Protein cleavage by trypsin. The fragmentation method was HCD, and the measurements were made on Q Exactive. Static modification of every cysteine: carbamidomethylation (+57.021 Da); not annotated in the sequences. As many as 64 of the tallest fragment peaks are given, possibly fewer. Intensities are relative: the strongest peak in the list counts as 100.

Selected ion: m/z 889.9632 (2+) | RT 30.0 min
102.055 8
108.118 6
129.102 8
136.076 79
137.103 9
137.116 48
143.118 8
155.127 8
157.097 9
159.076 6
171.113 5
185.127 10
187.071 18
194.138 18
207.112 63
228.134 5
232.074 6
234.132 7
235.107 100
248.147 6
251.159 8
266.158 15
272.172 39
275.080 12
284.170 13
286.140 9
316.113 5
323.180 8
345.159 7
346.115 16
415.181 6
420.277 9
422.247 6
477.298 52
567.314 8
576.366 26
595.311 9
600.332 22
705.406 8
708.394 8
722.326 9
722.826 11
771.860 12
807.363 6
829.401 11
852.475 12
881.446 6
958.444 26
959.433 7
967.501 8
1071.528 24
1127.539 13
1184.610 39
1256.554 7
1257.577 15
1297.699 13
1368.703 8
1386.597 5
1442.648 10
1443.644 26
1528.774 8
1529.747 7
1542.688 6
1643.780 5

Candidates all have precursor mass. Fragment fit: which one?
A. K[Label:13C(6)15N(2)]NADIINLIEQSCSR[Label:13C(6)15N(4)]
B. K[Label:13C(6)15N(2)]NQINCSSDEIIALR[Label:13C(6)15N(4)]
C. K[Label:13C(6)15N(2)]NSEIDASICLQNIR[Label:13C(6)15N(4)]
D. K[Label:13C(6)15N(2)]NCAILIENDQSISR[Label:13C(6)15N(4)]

D
The counts of b and y ions that match are 3 for A, 3 for B, 3 for C and 11 for D.

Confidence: confident, 99%
Peak annotations:
1184.610 → y(10)
958.444 → y(8)
1071.528 → y(9)
600.332 → y(5)
1297.699 → y(11)
829.401 → y(7)
185.127 → y(1)
595.311 → b(5)
251.159 → b(2)
567.314 → a(5)
1528.774 → y(13)
102.055 → imm. E
708.394 → b(6)
234.132 → b(2)-NH3
881.446 → prec-NH3++